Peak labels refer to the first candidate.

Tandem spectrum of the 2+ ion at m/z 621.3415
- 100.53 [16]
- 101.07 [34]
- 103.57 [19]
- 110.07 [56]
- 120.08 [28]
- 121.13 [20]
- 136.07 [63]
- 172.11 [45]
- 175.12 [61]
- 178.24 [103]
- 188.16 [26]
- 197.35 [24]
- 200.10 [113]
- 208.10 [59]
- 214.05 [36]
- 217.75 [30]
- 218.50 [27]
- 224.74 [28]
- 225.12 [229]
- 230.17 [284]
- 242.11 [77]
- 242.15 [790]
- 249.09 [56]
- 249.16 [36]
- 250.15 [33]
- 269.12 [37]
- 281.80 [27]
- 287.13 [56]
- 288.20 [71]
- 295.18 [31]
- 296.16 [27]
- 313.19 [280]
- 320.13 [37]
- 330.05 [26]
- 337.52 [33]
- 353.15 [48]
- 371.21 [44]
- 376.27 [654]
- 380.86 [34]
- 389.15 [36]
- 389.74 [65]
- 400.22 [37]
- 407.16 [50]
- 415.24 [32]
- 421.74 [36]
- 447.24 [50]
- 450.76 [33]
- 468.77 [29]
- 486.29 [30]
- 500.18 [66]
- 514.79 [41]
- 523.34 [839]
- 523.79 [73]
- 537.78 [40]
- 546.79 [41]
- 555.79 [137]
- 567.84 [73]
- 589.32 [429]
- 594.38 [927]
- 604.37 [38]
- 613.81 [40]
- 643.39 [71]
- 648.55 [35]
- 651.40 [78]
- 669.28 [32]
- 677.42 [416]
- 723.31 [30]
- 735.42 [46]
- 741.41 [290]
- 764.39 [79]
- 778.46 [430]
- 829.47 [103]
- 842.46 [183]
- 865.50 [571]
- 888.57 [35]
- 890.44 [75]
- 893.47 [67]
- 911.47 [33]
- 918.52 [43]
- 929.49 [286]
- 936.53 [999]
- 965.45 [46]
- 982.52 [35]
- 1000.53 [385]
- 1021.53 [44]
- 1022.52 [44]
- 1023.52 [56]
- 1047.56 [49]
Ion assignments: 376.27 -> y1 | 523.34 -> y2 | 594.38 -> y3 | 741.41 -> y4 | 371.21 -> y4^2 | 842.46 -> y5 | 421.74 -> y5^2 | 929.49 -> y6 | 1000.53 -> y7 | 242.15 -> b2 | 313.19 -> b3 | 400.22 -> b4 | 677.42 -> y4-CH4SO | 778.46 -> y5-CH4SO | 389.74 -> y5-CH4SO^2 | 865.50 -> y6-CH4SO | 936.53 -> y7-CH4SO | 982.52 -> y7-H2O | 555.79 -> y8-H2O^2 | 225.12 -> b2-NH3 | 295.18 -> b3-H2O | 296.16 -> b3-NH3 | 172.11 -> QA-CO internal | 200.10 -> QA internal | 249.09 -> TM[+15.9949] internal | 269.12 -> QAS-H2O internal | 287.13 -> QAS internal | 320.13 -> TM[+15.9949]A internal | 407.16 -> ASTM[+15.9949] internal | 101.07 -> imm(Q) | 120.08 -> imm(F) | 230.17 -> intact tag
Peptide candidates: {"IQASTM[+15.9949]AFK[+229.1629]": "confident, 99%"}
Modified residues: oxidation on M6 and a TMT 6/10/11-plex tag on K9
Molecular formula: C52[13C]4H93N12[15N]O16S
Error: -0.3 ppm
Bonds covered: 7 of 8
Protein match: Transgelin (TAGLN2, A0ABI7XMM5)
Residues: 148-156
Protein's organism: Felis catus
Measured neutral mass: 1240.668 Da

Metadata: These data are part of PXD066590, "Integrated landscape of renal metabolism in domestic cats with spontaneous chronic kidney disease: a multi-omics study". Sample origin: Felis catus. The sample: material: kidney medulla. Protein cleavage by trypsin. MS used: Orbitrap Fusion Lumos.